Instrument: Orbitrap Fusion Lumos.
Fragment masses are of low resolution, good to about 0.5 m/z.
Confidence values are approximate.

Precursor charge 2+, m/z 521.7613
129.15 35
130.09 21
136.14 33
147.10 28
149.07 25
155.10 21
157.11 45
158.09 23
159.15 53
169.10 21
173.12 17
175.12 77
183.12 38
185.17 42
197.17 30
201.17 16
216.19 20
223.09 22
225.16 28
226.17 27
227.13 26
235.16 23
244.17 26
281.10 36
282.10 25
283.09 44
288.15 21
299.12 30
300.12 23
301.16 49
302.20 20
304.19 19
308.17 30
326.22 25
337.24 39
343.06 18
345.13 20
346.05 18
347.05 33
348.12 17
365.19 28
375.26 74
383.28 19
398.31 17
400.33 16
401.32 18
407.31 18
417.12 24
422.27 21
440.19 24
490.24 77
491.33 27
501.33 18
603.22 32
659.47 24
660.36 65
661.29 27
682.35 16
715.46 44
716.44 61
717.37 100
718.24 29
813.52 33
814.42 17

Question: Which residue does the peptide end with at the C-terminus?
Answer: Arginine, written R.

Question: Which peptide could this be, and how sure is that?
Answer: [Gln->pyro-Glu]-QLTGGLDAER (confident)

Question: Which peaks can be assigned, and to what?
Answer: {"175.12": "y1", "304.19": "y2", "375.26": "y3", "490.24": "y4", "603.22": "y5", "660.36": "y6", "717.37": "y7", "225.16": "b2", "326.22": "b3", "383.28": "b4", "440.19": "b5", "157.11": "y1-H2O", "308.17": "b3-H2O", "365.19": "b4-H2O", "422.27": "b5-H2O", "197.17": "a2", "491.33": "y4 isotope", "661.29": "y6 isotope", "718.24": "y7 isotope"}

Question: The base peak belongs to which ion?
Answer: The annotation at m/z 717.37 is y7, which stands for the last 7 residues (GGLDAER), charge 1+.